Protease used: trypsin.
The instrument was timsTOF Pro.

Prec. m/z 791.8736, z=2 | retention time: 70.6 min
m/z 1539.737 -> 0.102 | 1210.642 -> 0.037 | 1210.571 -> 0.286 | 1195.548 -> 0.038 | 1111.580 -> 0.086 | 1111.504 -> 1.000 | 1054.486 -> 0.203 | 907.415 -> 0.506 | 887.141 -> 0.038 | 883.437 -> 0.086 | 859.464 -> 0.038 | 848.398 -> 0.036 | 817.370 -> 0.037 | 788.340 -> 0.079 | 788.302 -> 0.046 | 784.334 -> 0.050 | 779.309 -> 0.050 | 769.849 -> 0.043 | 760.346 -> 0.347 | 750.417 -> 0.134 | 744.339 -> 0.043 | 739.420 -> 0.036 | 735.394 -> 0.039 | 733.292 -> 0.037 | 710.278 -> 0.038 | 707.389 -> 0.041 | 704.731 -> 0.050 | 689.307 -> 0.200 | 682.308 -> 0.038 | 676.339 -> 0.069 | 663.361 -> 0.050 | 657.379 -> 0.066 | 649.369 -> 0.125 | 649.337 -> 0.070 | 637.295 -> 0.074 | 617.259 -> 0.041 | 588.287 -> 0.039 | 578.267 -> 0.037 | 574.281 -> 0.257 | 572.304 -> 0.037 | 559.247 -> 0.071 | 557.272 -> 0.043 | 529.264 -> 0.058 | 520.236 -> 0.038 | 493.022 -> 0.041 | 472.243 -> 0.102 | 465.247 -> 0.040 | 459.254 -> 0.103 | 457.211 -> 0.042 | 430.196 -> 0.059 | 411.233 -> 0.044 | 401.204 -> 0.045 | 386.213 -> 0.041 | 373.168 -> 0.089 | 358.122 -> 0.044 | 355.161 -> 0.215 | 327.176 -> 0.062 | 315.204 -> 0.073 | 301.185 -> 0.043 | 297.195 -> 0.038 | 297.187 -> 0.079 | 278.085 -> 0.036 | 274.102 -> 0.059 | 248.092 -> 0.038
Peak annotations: {"315.204": "y(3)", "459.254": "y(5)", "574.281": "y(6)", "689.307": "y(7)", "760.346": "y(8)", "907.415": "y(9)", "1054.486": "y(10)", "1111.504": "y(11)", "1210.571": "y(12)", "274.102": "b(3)", "373.168": "b(4)", "472.243": "b(5)", "529.264": "b(6)", "676.339": "b(7)", "355.161": "b(4)-H2O"}
First choice: DASVVGFFADDGSPAK
ID confidence: almost certain, 99%
Molecular formula: C70H103N17O25 | Calculated monoisotopic mass: 1581.7311 Da | Cleavages seen: 10 of 15 | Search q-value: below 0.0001 | Precursor neutral mass: 1581.733 Da